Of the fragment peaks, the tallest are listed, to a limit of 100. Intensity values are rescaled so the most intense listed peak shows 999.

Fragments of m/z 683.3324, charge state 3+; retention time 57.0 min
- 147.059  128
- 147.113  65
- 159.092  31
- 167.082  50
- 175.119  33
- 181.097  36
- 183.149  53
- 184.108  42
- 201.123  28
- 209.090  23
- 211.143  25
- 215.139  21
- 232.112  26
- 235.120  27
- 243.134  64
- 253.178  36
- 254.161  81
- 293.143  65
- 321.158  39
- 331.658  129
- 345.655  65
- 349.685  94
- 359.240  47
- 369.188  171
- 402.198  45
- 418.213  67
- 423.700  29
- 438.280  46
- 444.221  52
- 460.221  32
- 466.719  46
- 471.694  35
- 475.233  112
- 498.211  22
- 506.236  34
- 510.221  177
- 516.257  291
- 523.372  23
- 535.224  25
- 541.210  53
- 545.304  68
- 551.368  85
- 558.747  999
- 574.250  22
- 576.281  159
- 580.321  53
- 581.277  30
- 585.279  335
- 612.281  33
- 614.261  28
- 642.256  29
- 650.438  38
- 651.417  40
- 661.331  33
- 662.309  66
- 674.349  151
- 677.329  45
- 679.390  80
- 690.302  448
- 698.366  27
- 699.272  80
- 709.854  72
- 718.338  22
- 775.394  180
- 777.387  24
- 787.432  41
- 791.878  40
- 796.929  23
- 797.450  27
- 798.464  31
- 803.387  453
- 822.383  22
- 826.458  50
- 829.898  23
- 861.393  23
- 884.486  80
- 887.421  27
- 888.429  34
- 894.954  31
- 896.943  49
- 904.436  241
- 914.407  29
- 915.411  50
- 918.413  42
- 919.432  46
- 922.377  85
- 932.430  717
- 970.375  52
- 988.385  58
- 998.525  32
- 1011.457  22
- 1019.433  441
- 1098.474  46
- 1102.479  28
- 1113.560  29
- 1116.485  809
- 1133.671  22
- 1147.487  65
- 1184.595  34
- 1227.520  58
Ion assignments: y1 +R 175.12; y3 +IA 359.24; y5 +AD 545.30; y6 +E 674.35; y7 +L 787.43; y8 +P 884.49; y9 +N 998.53; y10 +D 1113.56; y11 +A 1184.60; y12++ +H 661.33; y13++ +P 709.85; y16++ +LQE 894.95; y15-NH3++ 829.90; b5-H2O 612.28; b7-H2O++ 423.70; b8-NH3 918.41; b10-NH3 1147.49; b10-NH3++ 574.25; a2 232.11; precursor-H2O+++ 677.33
Ranked matches:
1) QMLQEPHADNPLEADIAR (90%)
Molecular formula: C86H138N26O30S | Monoisotopic mass: 2046.9793 Da | Precursor mass error: -1.9 ppm | Share of listed intensity explained: 10% | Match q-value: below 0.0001 | Protein's organism: Ectocarpus siliculosus | Stretches of unproven order: Q1-M2, L3-E5, A14-D15, I16-A17

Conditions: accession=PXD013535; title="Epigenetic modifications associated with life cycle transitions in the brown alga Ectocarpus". Organism(s): Ectocarpus siliculosus. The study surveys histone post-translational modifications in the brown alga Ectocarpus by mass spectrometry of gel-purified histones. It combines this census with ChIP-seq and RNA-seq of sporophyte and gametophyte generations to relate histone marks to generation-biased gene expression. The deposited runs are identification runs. Experimental condition: strain: Ec32; material: histones from isolated nuclei; extract: acid-extracted histones, SDS-PAGE gel band, protease digest. Enzyme: trypsin. Instrument and fragmentation method: Q Exactive HF-X, HCD.